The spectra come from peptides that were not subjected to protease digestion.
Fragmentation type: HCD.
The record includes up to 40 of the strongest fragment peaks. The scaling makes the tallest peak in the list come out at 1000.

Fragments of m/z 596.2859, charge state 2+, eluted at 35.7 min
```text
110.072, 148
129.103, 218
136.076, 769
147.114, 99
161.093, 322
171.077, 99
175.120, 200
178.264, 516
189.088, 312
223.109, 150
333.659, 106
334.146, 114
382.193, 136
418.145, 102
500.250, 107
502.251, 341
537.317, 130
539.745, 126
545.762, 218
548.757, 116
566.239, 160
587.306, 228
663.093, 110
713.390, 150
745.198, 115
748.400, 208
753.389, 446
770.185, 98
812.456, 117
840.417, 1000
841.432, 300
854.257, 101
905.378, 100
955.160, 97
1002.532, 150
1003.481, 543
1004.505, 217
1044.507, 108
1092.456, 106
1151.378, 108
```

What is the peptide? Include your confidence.
TSYSSEFSKR (confident, 99%)

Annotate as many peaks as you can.
840.417 y7
136.076 imm. Y
1003.481 y8
753.389 y6
502.251 y8++
161.093 a2
189.088 b2
545.762 y9++
175.120 y1
537.317 y4
334.146 b3-H2O
171.077 b2-H2O

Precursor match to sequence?
The error is +0.4 ppm, given a calculated m/z of 596.2857.

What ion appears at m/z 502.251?
You are looking at y8++ at m/z 502.251, which corresponds to the last 8 residues (YSSEFSKR), charge 2+.

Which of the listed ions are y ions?
y1, y4, y6, y7, y8 and y9.